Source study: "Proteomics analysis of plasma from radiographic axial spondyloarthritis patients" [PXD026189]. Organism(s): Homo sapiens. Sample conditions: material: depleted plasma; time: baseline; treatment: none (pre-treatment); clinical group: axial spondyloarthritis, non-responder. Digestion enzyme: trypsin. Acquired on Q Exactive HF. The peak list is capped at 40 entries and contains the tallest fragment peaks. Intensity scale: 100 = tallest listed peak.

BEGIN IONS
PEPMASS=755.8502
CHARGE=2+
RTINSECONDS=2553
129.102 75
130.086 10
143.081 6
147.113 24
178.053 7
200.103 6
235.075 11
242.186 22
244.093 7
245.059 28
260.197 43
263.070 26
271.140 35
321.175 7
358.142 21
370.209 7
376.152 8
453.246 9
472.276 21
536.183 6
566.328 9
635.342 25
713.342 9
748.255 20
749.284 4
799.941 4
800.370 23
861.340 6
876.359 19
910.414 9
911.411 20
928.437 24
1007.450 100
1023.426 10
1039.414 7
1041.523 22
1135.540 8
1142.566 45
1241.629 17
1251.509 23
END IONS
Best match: KSC(+57.02)EENVC(+57.02)R(+0.98)SLK
Certainty: weak
Measured neutral mass: 1509.686 Da
Peak labels: {"y1": 147.11, "y2": 260.20, "y9": 1135.54, "b10": 1251.51, "y1-H2O": 129.10, "y1-NH3": 130.09, "y2-H2O": 242.19}